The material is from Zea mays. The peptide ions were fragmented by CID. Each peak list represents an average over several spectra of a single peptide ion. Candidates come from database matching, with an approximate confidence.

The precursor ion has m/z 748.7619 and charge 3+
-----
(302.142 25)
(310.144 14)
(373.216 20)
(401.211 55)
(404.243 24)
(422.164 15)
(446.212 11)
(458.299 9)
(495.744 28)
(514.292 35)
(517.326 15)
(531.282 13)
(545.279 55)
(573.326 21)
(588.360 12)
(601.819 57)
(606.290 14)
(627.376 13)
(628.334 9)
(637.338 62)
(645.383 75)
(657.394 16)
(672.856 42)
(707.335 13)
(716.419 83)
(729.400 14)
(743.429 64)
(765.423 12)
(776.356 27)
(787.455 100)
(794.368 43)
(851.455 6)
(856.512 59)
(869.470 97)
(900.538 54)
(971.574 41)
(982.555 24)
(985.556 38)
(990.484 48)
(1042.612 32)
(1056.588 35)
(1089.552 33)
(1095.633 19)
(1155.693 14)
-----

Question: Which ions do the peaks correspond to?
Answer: y4 at 404.243, y5 +I at 517.326, y6 +A at 588.360, y7 +G at 645.383, y8 +A at 716.419, y9 +A at 787.455, y10 +L at 900.538, y11 +A at 971.574, y12 +A at 1042.612, y13 +L at 1155.693, b3 +THA at 310.144, b7 at 606.290, b8 +T at 707.335, b9 +S at 794.368, b10²⁺ +P at 446.212, b11 +V at 990.484, b11²⁺ at 495.744, b12 +V at 1089.552, b12²⁺ at 545.279, b13²⁺ +L at 601.819, b14²⁺ +A at 637.338, b15²⁺ +A at 672.856, b16²⁺ +L at 729.400, y7-H2O at 627.376, b9-H2O at 776.356, b14-H2O²⁺ at 628.334

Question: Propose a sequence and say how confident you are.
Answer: THAPAGATSPVVLAALAAGAISIGK, near certain

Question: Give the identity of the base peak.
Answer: The peak at m/z 787.455 belongs to y9, i.e. the last 9 residues (AAGAISIGK), charge 1+.

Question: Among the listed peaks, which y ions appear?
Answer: y4, y5, y6, y7, y8, y9, y10, y11, y12 and y13.

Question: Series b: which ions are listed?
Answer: b3, b7, b8, b9, b10, b11, b12, b13, b14, b15 and b16.

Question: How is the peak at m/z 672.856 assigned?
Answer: m/z: 672.856 | Ion: b15²⁺ | Description: the first 15 residues (THAPAGATSPVVLAA), charge 2+